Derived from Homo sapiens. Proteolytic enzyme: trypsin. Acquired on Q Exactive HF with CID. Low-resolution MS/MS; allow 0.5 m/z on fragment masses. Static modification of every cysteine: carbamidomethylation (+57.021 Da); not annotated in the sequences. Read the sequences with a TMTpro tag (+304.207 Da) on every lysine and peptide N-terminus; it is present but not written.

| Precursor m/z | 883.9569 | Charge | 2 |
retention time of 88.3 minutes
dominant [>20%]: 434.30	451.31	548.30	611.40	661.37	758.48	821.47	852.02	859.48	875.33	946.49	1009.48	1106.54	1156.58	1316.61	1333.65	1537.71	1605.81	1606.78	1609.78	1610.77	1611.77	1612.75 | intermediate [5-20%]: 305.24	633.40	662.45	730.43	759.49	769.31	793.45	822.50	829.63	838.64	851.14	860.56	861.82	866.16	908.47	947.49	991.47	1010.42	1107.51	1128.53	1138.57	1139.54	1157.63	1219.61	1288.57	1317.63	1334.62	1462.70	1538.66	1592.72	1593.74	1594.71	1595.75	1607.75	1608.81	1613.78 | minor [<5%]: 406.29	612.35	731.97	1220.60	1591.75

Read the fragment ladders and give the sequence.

The neutral mass is 1765.899 Da for the 2+ precursor at m/z 883.9569.

y series read C-terminus first; origin at water plus a proton (19.018):
y1 451.31: +432.29 = K(+304.21)
y2 611.40: +160.09 = C(+57.02)
y3 758.48: +147.08 = F
y4 859.48: +101.00 = T
y5 946.49: +87.01 = S
y6 1106.54: +160.05 = C(+57.02)
y7 1219.61: +113.07 = L/I
y8 1333.65: +114.04 = N
Remainder from the last y ion to MH+: 433.26 = E with the terminal +304.21

The b ions, taken from the N-terminus, build up from a proton (1.007):
b1 434.30: +433.29 = E with the terminal +304.21
b2 548.30: +114.00 = N
b3 661.37: +113.07 = L/I
b4 821.47: +160.10 = C(+57.02)
b5 908.47: +87.00 = S
b6 1009.48: +101.01 = T
b7 1156.58: +147.10 = F
b8 1316.61: +160.03 = C(+57.02)
Interval from the last b ion to the full peptide (MH+ less H2O): 432.29 = K(+304.21)

Assigned peptide ENLCSTFCK, theoretical mass 1765.899 Da. Telling L from I takes more than these masses.

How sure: 99%
Labelled peaks: {"406.29": "a1", "434.30": "b1", "451.31": "y1", "548.30": "b2", "611.40": "y2", "612.35": "y2 iso1", "633.40": "a3", "661.37": "b3", "662.45": "b3 iso1", "758.48": "y3", "759.49": "y3 iso1", "793.45": "a4", "821.47": "b4", "822.50": "b4 iso1", "859.48": "y4", "860.56": "y4 iso1", "875.33": "precursor-H2O++", "908.47": "b5", "946.49": "y5", "947.49": "y5 iso1", "991.47": "b6-H2O", "1009.48": "b6", "1010.42": "b6 iso1", "1106.54": "y6", "1107.51": "y6 iso1", "1128.53": "a7", "1138.57": "b7-H2O", "1156.58": "b7", "1157.63": "b7 iso1", "1219.61": "y7", "1220.60": "y7 iso1", "1288.57": "a8", "1316.61": "b8", "1317.63": "b8 iso1", "1333.65": "y8", "1334.62": "y8 iso1"}